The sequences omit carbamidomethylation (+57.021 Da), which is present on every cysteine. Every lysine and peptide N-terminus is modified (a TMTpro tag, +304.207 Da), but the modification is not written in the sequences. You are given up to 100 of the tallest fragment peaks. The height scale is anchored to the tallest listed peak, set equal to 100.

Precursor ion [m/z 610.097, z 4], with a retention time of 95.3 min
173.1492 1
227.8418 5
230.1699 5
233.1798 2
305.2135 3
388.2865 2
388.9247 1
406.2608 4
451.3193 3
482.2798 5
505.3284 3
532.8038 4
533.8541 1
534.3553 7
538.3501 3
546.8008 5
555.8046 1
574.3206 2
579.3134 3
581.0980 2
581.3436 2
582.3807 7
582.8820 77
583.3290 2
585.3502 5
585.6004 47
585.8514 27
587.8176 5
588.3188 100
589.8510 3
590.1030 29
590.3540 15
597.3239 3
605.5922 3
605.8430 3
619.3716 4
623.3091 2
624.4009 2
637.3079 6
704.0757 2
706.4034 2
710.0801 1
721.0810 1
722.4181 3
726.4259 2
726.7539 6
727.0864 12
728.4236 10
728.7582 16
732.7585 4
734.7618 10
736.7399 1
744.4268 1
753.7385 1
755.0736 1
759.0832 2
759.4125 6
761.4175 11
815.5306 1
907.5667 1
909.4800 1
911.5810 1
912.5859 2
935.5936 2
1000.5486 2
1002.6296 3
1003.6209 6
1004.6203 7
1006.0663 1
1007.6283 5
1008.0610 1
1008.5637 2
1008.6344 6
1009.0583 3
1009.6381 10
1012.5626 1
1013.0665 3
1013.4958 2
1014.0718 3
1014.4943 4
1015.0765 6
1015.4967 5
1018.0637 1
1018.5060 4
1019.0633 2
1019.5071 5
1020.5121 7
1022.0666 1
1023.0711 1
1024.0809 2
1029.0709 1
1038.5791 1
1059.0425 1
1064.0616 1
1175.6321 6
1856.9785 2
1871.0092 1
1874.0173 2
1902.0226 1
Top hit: TVNSTRET(ph)PPKSK
Match probability: 99%
Modifications: phosphorylation on T8
Calculated mass: 2436.3559 Da
Backbone bonds with an ion: 10 of 12
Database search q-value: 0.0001
From protein: Heterochromatin protein 1-binding protein 3 (HP1BP3, Q5SSJ5)
Residues: 44-56
Protein's organism: Homo sapiens
Identified fragments:
305.2135  tag ion
388.9247  y5+++
406.2608  b1+
451.3193  y1+
482.2798  b6++
505.3284  b2+
534.3553  y4++
538.3501  y2+
546.8008  b7++
582.8820  y5++
585.6004  parent-H3PO4++++
585.8514  parent-H3PO4++++ iso1
588.3188  b8-H3PO4++
605.5922  parent-H2O++++
605.8430  parent-NH3++++
619.3716  b3+
624.4009  y6-H3PO4++
637.3079  b8++
706.4034  b4+
1175.6321  b8-H3PO4+

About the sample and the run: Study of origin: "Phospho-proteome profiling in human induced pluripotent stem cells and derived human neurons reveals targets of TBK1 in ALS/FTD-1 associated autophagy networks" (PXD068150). Sample source (organism): Homo sapiens. Cell pellets lysed in guanidine HCl, reduced, alkylated, LysC/trypsin digested, TMTpro 18-plex labelled and pooled; TiO2 phosphopeptide enrichment with flow-through kept; high-pH reversed-phase fractionation; Orbitrap LC-MS/MS with HCD MS2. Sample details: method: TMTpro 18-plex, Orbitrap HCD MS2. Digestion: trypsin. Acquired with HCD fragmentation.